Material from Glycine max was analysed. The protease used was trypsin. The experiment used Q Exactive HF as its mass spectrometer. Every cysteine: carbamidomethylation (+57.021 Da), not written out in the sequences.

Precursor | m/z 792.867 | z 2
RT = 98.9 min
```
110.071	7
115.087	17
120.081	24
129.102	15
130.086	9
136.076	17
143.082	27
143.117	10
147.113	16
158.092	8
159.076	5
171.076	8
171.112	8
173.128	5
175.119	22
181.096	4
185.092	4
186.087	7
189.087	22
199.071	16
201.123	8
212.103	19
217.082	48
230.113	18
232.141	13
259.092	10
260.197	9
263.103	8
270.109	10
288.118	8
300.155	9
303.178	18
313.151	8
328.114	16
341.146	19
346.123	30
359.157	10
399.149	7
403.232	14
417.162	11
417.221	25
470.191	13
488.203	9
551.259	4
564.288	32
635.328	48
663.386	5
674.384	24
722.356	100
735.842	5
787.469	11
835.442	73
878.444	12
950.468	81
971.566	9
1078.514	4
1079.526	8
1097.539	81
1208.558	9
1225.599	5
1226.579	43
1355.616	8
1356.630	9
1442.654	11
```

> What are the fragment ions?
175.119 y1 +R, 232.141 y2 +G, 303.178 y3 +A, 417.221 y4 +N, 564.288 y5 +F, 635.328 y6 +A, 722.356 y7 +S, 835.442 y8 +L, 950.468 y9 +D, 1097.539 y10 +F, 1226.579 y11 +E, 1355.616 y12 +E, 1442.654 y13 +S, 143.082 b2 +AA, 230.113 b3 +S, 359.157 b4 +E, 488.203 b5 +E, 158.092 y1-NH3, 1079.526 y10-H2O, 1208.558 y11-H2O, 212.103 b3-H2O, 341.146 b4-H2O, 470.191 b5-H2O, 115.087 a2, 159.076 internal AS, 173.128 internal LS-CO, 186.087 internal NA, 189.087 internal SE-CO, 199.071 internal SE-H2O, 201.123 internal LS, 217.082 internal SE, 259.092 internal EE, 263.103 internal FD, 270.109 internal ASE-H2O, 288.118 internal ASE, 328.114 internal SEE-H2O, 346.123 internal SEE, 417.162 internal ASEE, 120.081 F immonium, 1356.630 y12 13C

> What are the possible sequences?
AASEEFDLSAFNAGR
Conf.: 99%